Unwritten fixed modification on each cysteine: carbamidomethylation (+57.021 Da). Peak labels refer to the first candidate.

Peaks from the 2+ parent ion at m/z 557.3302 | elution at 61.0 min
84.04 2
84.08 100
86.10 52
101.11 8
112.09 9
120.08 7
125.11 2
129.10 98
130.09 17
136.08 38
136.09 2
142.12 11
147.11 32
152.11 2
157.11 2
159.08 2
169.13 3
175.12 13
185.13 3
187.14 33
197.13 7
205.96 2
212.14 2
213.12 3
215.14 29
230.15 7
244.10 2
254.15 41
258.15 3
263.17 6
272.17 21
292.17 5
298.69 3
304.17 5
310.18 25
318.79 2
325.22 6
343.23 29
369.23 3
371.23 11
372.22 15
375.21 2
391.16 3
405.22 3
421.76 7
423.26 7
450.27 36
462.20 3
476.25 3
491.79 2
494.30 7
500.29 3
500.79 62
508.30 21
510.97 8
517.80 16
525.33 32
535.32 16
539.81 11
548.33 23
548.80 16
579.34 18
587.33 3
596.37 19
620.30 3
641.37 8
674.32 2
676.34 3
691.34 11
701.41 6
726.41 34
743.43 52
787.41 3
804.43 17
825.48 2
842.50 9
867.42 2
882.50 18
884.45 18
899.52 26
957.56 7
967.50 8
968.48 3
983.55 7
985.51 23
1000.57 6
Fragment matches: y1 = 175.12, y4 = 525.33, y5 = 596.37, y5++ = 298.69, y6 = 743.43, y6++ = 372.22, y7++ = 421.76, y8 = 899.52, y8++ = 450.27, y9 = 1000.57, y9++ = 500.79, b2 = 215.14, b4 = 371.23, b8 = 842.50, y1-H2O = 157.11, y4-NH3 = 508.30, y5-NH3 = 579.34, y6-NH3 = 726.41, y7-NH3 = 825.48, y8-NH3 = 882.50, y9-NH3 = 983.55, y9-H2O++ = 491.79, b2-H2O = 197.13, b3-H2O = 254.15, b5-H2O = 500.29, a2 = 187.14, a4 = 343.23, precursor-H2O++ = 548.33, internal TG = 159.08, internal TGV = 258.15, internal GVF = 304.17, internal GVFA = 375.21, imm(L/I) = 86.10, imm(R-NH3) = 112.09, imm(F) = 120.08
Likeliest peptide: LTGVFAPRPR
Reliability: near certain, 99%
Modified residues: none
Elemental formula: C51H84N16O12
Monoisotopic mass: 1112.6455 Da
Precursor error: +0.3 ppm
Matched intensity: 51%
Backbone bonds with an ion: 8 of 9
Observed mass: 1112.646 Da
Apparently also in the isolation window: KTNEFALYK (2+, m/z 557.30): y1 = 147.11, b2 = 230.15, y2 = 310.18, y3 = 423.26, y4 = 494.30, b5 = 620.30, y5 = 641.37, b6 = 691.34, b7 = 804.43, y7 = 884.45, b8 = 967.50, y8 = 985.51

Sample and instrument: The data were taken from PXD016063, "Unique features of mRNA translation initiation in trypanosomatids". Species in the dataset: Leishmania tarentolae and Trypanosoma cruzi strain CL Brener. The proteins were cleaved with trypsin. Measurements were performed with Q Exactive as the instrument.